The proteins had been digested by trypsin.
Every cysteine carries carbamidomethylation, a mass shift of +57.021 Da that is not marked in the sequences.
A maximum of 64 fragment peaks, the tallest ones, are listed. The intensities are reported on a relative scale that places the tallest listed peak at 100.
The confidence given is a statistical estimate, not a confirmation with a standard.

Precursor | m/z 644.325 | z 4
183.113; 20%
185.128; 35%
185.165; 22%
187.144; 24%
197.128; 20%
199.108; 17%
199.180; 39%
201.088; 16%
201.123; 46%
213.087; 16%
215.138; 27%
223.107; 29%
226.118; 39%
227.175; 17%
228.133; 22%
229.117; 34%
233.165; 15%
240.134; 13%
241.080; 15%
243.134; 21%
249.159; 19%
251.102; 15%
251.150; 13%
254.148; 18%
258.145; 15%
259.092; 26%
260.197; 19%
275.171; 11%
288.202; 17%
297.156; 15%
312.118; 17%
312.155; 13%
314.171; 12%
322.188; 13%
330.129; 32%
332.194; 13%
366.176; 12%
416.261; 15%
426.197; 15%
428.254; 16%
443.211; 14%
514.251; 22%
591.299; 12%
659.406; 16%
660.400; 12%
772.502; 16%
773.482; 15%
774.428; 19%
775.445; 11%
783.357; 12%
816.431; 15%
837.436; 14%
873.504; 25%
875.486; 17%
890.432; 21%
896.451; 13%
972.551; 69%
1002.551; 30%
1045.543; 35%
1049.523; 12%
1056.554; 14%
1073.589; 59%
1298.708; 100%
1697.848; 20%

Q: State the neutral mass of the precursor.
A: The calculation (m/z − 1.00728) × 4 returns 2573.271 Da.

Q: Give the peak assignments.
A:
  275.171 y2
  774.428 y6
  873.504 y7
  1002.551 y8
  1073.589 y9
  1298.708 y11
  1697.848 y15
  185.128 b2
  314.171 b3
  443.211 b4
  514.251 b5
  258.145 y2-NH3
  428.254 y7-H2O²⁺
  1056.554 y9-NH3
  297.156 int PQA
  312.118 int EEA-H2O
  330.129 int EEA
  426.197 int PQAE

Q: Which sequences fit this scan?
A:
- AIEEAISYLDGNPQAEVEELKQK	90%

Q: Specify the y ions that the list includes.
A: y2, y6, y7, y8, y9, y11 and y15.

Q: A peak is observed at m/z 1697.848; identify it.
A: Peak at m/z 1697.848, assigned y15: the last 15 residues (LDGNPQAEVEELKQK), charge 1+.

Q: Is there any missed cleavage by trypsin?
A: 1 altogether: after K21.